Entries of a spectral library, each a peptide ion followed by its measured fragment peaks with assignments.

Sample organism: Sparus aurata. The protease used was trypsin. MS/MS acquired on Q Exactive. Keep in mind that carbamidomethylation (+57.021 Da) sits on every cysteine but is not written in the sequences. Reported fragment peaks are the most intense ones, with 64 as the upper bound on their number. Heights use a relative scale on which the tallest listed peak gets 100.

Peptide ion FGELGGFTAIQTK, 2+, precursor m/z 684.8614
101.071 17 imm(Q)
102.055 22 imm(E)
104.053 7
110.071 22
115.086 6
120.081 100 imm(F)
129.065 6
129.102 26 y1-H2O
130.086 14 y1-NH3
136.075 32
141.102 5
143.117 6 internal-LG-CO
147.112 23 y1
159.076 5 internal-GE-CO
169.096 6
171.112 7 internal-LG
173.128 11
175.118 13
177.101 9 a2
187.071 9 internal-GE
187.107 8
187.143 9
197.128 13
201.122 9
205.096 37 b2
215.138 27 internal-EL-CO
217.133 20
219.148 5
225.122 7 internal-EL-H2O
228.133 9 internal-LGG
242.149 6 internal-IQ
243.133 9 internal-EL
244.165 10
245.127 22
248.159 7 y2
267.107 5
300.154 7 internal-GEL
306.144 7 a3
318.176 5
334.138 42 b3
344.195 7
358.207 7 y3-H2O
359.190 6 y3-NH3
376.217 11 y3
402.233 7
434.200 5
489.301 7 y4
560.277 6
560.339 8 y5
587.204 9
619.800 5
661.384 11 y6
675.300 8
694.823 5
788.385 10
808.453 5 y7
814.464 13
865.474 11 y8
922.495 35 y9
930.390 5
1001.470 5
1025.419 8
1035.578 10 y10
1127.473 11
Posterior probability: 0.99